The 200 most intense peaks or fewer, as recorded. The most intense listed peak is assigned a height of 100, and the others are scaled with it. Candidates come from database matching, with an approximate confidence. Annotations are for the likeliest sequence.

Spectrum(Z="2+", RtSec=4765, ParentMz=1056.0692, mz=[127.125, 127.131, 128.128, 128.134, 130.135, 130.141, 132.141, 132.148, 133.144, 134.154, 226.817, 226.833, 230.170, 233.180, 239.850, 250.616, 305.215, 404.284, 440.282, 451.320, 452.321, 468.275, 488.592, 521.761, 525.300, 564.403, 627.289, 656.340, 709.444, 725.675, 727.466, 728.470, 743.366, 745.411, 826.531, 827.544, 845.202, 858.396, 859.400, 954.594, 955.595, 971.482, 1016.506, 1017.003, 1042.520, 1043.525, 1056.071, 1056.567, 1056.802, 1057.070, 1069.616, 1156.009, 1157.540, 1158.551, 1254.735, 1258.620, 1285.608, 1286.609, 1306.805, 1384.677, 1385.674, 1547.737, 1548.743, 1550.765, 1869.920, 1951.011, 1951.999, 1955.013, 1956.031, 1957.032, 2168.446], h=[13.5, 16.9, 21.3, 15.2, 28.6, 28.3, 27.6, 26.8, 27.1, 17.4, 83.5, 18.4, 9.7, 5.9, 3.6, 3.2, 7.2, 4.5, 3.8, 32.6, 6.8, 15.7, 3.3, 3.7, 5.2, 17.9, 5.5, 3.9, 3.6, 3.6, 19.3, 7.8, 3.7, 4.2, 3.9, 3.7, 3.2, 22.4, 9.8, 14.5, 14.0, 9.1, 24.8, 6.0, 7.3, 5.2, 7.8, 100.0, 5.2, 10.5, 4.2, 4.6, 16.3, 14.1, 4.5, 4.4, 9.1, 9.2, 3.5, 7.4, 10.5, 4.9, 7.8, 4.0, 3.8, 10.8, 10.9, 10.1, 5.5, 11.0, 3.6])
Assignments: 451.320 y1 | 130.135 reporter | 130.141 reporter | 132.141 reporter | 133.144 reporter | 132.148 reporter | 858.396 b5 | 128.128 reporter | 727.466 y3 | 564.403 y2 | 134.154 reporter | 127.131 reporter | 1157.540 b8 | 468.275 b1 | 128.134 reporter | 954.594 y6 | 1158.551 b8 iso1 | 955.595 y6 iso1 | 127.125 reporter | 1385.674 b11 iso1 | 859.400 b5 iso1 | 1286.609 b10 iso1 | 971.482 b6 | 1285.608 b10 | 1548.743 b12 iso1 | 728.470 y3 iso1 | 1056.071 prec^2+ | 1384.677 b11 | 1042.520 b7 | 305.215 intact tag | 452.321 y1 iso1 | 1043.525 b7 iso1 | 525.300 b2 | 1547.737 b12 | 1069.616 y7 | 656.340 b3 | 826.531 y4 | 440.282 a1 | 743.366 b4
Proposed sequence: (+304.21)-YGMSDLAN(+0.98)GAVYIK(+304.21)
Assignment confidence: 0.99
Intensity explained: 58%
Bond coverage: 12 of 13
Organism: Bdellovibrio bacteriovorus
Precursor neutral mass: 2110.124 Da

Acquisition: The proteins underwent trypsin digestion. Tandem mass spectra were obtained on Orbitrap Fusion Lumos.